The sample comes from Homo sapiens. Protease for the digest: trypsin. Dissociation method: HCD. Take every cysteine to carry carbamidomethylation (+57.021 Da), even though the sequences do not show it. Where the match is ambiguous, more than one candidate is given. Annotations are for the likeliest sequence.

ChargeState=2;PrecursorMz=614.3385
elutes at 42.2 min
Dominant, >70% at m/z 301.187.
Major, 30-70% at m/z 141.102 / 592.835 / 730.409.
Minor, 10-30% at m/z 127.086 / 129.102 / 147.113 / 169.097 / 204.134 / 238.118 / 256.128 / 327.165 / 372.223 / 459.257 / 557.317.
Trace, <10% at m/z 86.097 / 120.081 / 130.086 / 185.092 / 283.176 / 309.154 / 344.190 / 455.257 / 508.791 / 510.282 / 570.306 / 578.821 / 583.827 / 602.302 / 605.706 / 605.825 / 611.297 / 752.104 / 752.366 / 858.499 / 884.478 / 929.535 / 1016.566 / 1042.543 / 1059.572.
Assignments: 86.097 -> L/I immonium, 129.102 -> y1-H2O, 130.086 -> y1-NH3, 141.102 -> internal AP-CO, 147.113 -> y1, 169.097 -> internal AP, 185.092 -> internal PS, 204.134 -> y2, 238.118 -> internal PSA-H2O, 256.128 -> internal PSA, 283.176 -> y3-H2O, 301.187 -> y3, 344.190 -> internal SAKG, 372.223 -> y4, 459.257 -> y5, 508.791 -> y11++, 557.317 -> y12++, 605.825 -> parent-NH3++, 730.409 -> y8, 858.499 -> y9, 929.535 -> y10, 1016.566 -> y11
Candidate sequences:
- [Carbamyl]-APSAKGTISAPGK	0.98
Chemical formula: C52H90N16O18